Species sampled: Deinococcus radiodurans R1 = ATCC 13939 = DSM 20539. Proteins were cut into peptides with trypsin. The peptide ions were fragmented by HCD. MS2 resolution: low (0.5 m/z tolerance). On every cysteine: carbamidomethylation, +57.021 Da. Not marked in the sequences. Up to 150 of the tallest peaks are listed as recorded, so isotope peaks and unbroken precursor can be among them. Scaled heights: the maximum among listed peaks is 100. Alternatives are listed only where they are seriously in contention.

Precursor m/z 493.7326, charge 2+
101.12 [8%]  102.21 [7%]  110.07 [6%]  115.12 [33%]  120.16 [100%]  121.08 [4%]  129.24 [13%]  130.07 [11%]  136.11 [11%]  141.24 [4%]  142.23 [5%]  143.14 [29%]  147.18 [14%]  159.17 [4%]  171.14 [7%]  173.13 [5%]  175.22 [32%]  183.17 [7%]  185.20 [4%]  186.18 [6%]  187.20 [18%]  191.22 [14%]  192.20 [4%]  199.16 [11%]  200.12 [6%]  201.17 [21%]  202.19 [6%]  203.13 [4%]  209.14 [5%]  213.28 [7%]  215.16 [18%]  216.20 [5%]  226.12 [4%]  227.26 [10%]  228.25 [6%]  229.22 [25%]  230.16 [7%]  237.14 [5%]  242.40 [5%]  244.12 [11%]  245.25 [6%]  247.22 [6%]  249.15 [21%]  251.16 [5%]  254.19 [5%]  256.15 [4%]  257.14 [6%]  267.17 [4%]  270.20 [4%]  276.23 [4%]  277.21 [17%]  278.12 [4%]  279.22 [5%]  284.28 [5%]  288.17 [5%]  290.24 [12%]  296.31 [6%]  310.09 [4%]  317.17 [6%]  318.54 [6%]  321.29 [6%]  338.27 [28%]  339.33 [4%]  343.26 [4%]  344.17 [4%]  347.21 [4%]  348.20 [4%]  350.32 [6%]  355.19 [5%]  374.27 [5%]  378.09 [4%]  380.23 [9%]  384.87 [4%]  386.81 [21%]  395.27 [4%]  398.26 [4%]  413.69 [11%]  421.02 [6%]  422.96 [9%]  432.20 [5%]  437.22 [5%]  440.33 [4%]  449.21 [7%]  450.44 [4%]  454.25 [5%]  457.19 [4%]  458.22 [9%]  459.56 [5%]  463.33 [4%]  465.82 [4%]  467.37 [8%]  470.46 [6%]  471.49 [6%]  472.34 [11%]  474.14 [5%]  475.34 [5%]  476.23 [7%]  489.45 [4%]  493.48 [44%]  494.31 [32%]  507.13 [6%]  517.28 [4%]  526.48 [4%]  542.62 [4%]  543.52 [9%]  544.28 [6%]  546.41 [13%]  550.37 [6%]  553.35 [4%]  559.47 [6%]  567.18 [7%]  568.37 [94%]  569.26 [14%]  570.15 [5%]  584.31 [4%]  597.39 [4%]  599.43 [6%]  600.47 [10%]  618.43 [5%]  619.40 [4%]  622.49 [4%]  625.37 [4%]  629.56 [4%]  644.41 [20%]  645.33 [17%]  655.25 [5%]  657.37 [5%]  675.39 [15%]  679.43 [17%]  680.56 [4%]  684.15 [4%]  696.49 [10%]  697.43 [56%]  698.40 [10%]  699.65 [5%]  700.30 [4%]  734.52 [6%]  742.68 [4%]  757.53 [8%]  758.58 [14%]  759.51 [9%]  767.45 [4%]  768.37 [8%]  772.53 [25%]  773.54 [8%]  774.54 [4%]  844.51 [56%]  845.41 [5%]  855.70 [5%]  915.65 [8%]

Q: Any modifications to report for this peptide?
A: No, there is none to report.

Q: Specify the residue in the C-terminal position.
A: The residue is arginine (R).

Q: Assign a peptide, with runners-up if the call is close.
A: AAFETEYR [high]

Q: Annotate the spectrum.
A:
m/z 175.22: y1+
m/z 338.27: y2+
m/z 467.37: y3+
m/z 568.37: y4+
m/z 697.43: y5+
m/z 844.51: y6+
m/z 422.96: y6++
m/z 915.65: y7+
m/z 143.14: b2+
m/z 290.24: b3+
m/z 550.37: y4-H2O+
m/z 679.43: y5-H2O+
m/z 115.12: a2+
m/z 120.16: F immonium
m/z 136.11: Y immonium
m/z 569.26: y4+ M+1
m/z 680.56: y5-H2O+ M+1
m/z 698.40: y5+ M+1
m/z 845.41: y6+ M+1

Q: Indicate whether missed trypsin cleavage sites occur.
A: No missed sites.

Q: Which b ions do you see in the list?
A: b2 and b3.

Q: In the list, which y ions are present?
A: y1, y2, y3, y4, y5, y6 and y7.

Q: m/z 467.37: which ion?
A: m/z 467.37, ion y3+, the last 3 residues (EYR), charge 1+.